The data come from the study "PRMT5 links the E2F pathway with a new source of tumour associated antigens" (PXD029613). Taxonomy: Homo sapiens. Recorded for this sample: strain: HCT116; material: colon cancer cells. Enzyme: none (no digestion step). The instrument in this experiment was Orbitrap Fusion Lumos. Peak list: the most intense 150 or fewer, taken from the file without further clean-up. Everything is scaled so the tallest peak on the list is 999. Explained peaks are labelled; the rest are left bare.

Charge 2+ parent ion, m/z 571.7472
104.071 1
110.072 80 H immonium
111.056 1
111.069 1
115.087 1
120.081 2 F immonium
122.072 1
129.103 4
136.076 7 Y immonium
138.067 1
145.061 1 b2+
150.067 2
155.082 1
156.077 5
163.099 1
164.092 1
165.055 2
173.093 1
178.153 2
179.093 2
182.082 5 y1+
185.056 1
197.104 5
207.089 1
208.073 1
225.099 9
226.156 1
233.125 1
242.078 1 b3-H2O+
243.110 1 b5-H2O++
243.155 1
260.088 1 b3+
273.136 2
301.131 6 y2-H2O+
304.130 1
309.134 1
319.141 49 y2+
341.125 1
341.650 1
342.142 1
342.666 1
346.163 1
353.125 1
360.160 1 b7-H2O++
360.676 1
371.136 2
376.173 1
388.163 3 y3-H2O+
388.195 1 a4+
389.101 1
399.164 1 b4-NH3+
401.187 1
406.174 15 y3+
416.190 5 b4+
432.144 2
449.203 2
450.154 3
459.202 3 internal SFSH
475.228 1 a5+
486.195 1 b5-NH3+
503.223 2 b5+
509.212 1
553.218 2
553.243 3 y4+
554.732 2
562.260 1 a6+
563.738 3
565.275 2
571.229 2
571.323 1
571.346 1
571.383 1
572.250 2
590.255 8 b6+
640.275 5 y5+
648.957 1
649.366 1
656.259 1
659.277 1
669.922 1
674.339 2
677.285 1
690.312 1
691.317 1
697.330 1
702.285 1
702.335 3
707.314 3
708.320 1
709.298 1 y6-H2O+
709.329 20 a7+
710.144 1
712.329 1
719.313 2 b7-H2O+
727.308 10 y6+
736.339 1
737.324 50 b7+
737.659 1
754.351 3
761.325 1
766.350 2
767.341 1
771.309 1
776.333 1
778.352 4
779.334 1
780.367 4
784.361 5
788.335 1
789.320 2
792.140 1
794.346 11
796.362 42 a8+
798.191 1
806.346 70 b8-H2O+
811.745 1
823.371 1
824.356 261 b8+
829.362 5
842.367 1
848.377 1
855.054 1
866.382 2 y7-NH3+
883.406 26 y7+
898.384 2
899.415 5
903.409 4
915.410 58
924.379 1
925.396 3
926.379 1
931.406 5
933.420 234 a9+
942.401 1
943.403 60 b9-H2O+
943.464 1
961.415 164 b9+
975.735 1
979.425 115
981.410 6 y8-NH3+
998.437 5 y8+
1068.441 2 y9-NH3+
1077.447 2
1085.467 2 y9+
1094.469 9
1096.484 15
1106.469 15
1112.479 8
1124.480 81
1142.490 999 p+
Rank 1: GSDRSSFSHY
Assignment confidence: fairly confident
Elemental formula: C48H67N15O18
Calculated monoisotopic mass: 1141.4789 Da
Cleavages seen: 9 of 9
Taxon: Homo sapiens
Precursor neutral mass: 1141.480 Da
Residues whose order the peaks leave open: none